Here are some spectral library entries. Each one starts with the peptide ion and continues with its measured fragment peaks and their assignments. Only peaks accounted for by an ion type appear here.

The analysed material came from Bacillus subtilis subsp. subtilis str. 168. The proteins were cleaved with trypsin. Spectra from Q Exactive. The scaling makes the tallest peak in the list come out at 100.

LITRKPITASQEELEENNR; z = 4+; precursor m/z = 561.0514
mz[102.056]=65.30 E immonium
mz[175.118]=14.79 y1
mz[199.181]=59.05 a2
mz[227.175]=10.69 b2
mz[289.160]=6.42 y2
mz[403.203]=29.14 y3
mz[484.325]=8.08 b4
mz[532.247]=79.44 y4
mz[596.367]=7.82 b11-H2O^2+
mz[643.279]=6.81 y5-H2O
mz[661.289]=100.00 y5
mz[734.416]=18.91 b13^2+
mz[774.371]=42.11 y6
mz[1209.729]=28.09 b11
mz[1338.776]=39.44 b12
Posterior probability: 99%

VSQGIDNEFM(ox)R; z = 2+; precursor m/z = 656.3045
mz[101.071]=100.00 Q immonium
mz[120.081]=90.16 F immonium
mz[159.112]=21.20 a2
mz[169.097]=18.93 b2-H2O
mz[175.119]=50.66 y1
mz[187.108]=23.63 b2
mz[648.311]=30.91 y5-CH4SO
mz[712.306]=48.75 y5
mz[763.338]=61.28 y6-CH4SO
mz[827.341]=34.49 y6
mz[940.419]=23.33 y7
mz[997.437]=59.07 y8
Posterior probability: 99%

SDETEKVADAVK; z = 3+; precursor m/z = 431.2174
mz[102.055]=15.69 E immonium
mz[129.102]=100.00 y1-H2O
mz[130.086]=41.24 y1-NH3
mz[147.113]=57.37 y1
mz[175.071]=27.69 a2
mz[203.066]=27.22 b2
mz[246.182]=10.68 y2
mz[258.108]=11.49 int ADA
mz[317.217]=18.88 y3
mz[480.776]=2.81 y9^2+
mz[485.271]=2.80 y5-H2O
mz[503.279]=15.97 y5
mz[602.347]=13.73 y6
mz[730.453]=6.83 y7
Posterior probability: 99%